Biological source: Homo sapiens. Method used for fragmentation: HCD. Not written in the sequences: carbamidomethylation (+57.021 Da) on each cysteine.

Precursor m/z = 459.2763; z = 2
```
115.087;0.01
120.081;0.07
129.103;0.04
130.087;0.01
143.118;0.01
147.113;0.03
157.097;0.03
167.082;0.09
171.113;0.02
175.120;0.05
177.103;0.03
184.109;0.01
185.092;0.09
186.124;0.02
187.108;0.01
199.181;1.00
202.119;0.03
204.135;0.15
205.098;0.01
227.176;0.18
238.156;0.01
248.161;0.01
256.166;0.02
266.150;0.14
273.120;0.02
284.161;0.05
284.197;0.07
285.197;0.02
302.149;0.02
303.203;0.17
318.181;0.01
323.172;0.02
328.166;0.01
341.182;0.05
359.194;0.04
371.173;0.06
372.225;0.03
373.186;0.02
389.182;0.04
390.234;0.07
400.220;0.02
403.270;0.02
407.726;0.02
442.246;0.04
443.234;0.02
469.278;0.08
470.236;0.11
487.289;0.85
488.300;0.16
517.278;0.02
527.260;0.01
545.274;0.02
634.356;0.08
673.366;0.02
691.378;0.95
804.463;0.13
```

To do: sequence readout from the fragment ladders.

With a charge of 2+, the precursor at m/z 459.2763 amounts to 916.538 Da as a neutral molecule.

y series, read from the C-terminus, beginning at water plus a proton (19.018):
y1 147.113: +128.095 = K
y2 204.135: +57.022 = G
y3 303.203: +99.068 = V
y4 390.234: +87.031 = S
y5 487.289: +97.055 = P
y6 634.356: +147.067 = F
y7 691.378: +57.022 = G
y8 804.463: +113.085 = L/I
Taking the last y ion from MH+ leaves 113.08 = L/I

The b ladder begins at 1.007 (a proton) and is read from the N-terminus:
b2 227.176: +226.169 = maybe L/I + L/I
b3 284.197: +57.021 = G

So the match is LIGFPSVGK, and its mass works out to 916.538 Da. Telling L from I takes more than these masses.

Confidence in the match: firm, 99%
Fragment matches:
- 147.113: y1 +K
- 204.135: y2 +G
- 303.203: y3 +V
- 390.234: y4 +S
- 487.289: y5 +P
- 634.356: y6 +F
- 691.378: y7 +G
- 804.463: y8 +I
- 227.176: b2 +LI
- 284.197: b3 +G
- 129.103: y1-H2O
- 130.087: y1-NH3
- 186.124: y2-H2O
- 187.108: y2-NH3
- 372.225: y4-H2O
- 469.278: y5-H2O
- 673.366: y7-H2O
- 199.181: a2
- 143.118: internal-IG-CO
- 157.097: internal-VG
- 167.082: internal-PS-H2O
- 171.113: internal-IG
- 177.103: internal-GF-CO
- 185.092: internal-PS
- 205.098: internal-GF
- 266.150: internal-PSV-H2O
- 284.161: internal-PSV
- 302.149: internal-GFP
- 318.181: internal-IGF
- 341.182: internal-PSVG
- 389.182: internal-GFPS
- 120.081: imm. F